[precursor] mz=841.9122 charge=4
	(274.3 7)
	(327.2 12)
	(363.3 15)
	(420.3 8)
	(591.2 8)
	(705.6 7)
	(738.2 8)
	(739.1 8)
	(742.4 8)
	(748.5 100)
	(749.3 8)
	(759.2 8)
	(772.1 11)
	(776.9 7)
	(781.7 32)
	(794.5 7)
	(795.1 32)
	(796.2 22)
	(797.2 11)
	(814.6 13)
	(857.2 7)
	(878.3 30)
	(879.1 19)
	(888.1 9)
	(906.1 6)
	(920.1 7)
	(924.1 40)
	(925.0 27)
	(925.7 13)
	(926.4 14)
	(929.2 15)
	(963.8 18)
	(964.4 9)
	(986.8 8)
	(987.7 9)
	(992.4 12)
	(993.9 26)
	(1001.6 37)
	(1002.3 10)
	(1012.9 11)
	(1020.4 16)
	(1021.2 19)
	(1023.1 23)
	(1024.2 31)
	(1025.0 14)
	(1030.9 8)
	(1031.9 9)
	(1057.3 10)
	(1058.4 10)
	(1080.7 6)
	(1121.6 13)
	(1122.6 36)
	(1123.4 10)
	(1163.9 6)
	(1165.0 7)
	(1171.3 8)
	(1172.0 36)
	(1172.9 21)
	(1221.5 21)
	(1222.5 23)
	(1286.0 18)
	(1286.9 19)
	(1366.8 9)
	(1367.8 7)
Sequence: (+42.01)-M(+15.99)HPQSLAEEEIK(+304.21)TEQEVVEGM(+15.99)DISTR
Reliability: near certain
Close rivals: none in contention
Formula: C133[13C]7H230N37[15N]O53S2 | Calculated mass: 3363.6117 Da | Precursor mass error: +2.4 ppm | Bond coverage: 13 of 25 | Order taken from the database: M1-I11, S24-R26
Ion assignments:
591.2,y5
738.2,y6
748.5,b16³⁺
781.7,b17³⁺
795.1,y7
878.3,b12²⁺
906.1,y8-H2O
924.1,y8
925.0,y8 isotope
929.2,b13²⁺
963.8,b22³⁺
993.9,b14²⁺
1001.6,b23³⁺
1021.2,y15²⁺
1023.1,y9
1057.3,b15²⁺
1172.0,b17²⁺
1221.5,b18²⁺
1286.0,b19²⁺

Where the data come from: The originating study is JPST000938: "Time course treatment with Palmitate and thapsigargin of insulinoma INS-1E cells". Organism(s): Rattus rattus. The sample: material: INS-1E insulinoma cells; strain: INS-1E. Peptides were produced with trypsin as the protease. Spectra from LTQ Orbitrap Velos, fragmentation method CID. Fragment tolerance: 0.5 m/z.